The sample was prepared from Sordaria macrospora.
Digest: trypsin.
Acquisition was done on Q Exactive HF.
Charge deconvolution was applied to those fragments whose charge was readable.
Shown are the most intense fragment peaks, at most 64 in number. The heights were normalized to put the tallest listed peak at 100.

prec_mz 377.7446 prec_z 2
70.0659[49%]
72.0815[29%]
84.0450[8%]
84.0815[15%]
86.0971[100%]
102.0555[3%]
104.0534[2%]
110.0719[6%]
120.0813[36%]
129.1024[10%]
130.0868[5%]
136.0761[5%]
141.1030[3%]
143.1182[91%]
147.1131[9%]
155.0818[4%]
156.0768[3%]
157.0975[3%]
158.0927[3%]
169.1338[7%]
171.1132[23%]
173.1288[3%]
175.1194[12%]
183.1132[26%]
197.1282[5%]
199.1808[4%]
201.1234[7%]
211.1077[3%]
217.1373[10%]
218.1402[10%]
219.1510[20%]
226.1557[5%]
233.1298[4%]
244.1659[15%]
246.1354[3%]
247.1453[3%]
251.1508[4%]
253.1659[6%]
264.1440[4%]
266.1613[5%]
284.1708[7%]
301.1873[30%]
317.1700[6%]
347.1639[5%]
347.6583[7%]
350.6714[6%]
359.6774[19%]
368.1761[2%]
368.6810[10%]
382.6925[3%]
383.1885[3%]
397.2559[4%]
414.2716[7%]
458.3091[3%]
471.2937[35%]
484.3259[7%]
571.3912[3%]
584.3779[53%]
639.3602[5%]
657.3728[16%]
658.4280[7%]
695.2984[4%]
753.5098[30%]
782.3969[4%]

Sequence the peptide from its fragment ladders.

Charge 2+ and m/z 377.7446 put the neutral mass of the precursor at 753.475 Da.

We read the y series from the C-terminus, starting from water plus a proton (19.018):
y1 147.1131: +128.0953 = K
y2 244.1659: +97.0528 = P
y3 301.1873: +57.0214 = G
y4 414.2716: +113.0843 = L/I
y5 471.2937: +57.0221 = G
y6 584.3779: +113.0842 = L/I
From the last y ion to the whole peptide (MH+): 170.10 = a gap, perhaps A + V, or G + L/I

That gives <gap 170.10>LGLGPK; these steps do not settle the rest. Each L may be isoleucine.

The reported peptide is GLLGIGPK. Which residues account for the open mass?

Gap 170.10 -> GL (170.106)
The whole peptide comes to 753.475 Da, against 753.475 measured.

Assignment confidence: 95%
Marked peaks: 70.0659 (Imm-P); 84.0815 (Imm-K-NH3); 86.0971 (Imm-L/I); 129.1024 (y1-H2O); 130.0868 (y1-NH3); 143.1182 (a2); 147.1131 (y1); 155.0818 (internal GP); 171.1132 (b2); 226.1557 (y2-H2O); 244.1659 (y2); 301.1873 (y3); 414.2716 (y4); 471.2937 (y5); 584.3779 (y6)